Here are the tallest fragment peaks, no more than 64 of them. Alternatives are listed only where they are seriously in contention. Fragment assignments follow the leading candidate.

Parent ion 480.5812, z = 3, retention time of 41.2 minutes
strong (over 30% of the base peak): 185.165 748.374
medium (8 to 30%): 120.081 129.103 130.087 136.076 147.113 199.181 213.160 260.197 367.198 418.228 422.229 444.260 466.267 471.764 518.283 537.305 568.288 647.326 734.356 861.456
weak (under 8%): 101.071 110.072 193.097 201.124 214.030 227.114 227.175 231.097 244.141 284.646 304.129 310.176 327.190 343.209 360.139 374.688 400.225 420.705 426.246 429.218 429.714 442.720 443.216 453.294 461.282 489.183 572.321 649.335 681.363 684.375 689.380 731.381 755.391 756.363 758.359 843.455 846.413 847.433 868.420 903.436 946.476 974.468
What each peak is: 147.113 [y1], 310.176 [y2], 367.198 [y3], 466.267 [y4], 537.305 [y5], 684.375 [y6], 868.420 [y8], 244.141 [b2], 343.209 [b3], 444.260 [b4], 572.321 [b5], 756.363 [b7], 903.436 [b8], 974.468 [b9], 129.103 [y1-H2O], 130.087 [y1-NH3], 227.114 [b2-NH3], 426.246 [b4-H2O], 443.216 [b8-H2O++], 946.476 [a9], 101.071 [imm(Q)], 120.081 [imm(F)], 136.076 [imm(Y)]
Proposed peptide: SRVTQSN[Ammonia-loss]FAVGYK (moderate)

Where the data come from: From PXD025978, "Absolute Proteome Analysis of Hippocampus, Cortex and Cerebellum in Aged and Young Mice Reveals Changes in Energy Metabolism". The sample originates from Mus musculus. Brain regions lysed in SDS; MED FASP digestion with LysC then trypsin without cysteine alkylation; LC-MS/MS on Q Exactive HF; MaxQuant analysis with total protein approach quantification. Conditions of this sample: strain: C57BL/10J; extract: SDS lysate, MED FASP LysC and trypsin digest. The proteins underwent trypsin digestion. Acquired on Q Exactive HF with HCD.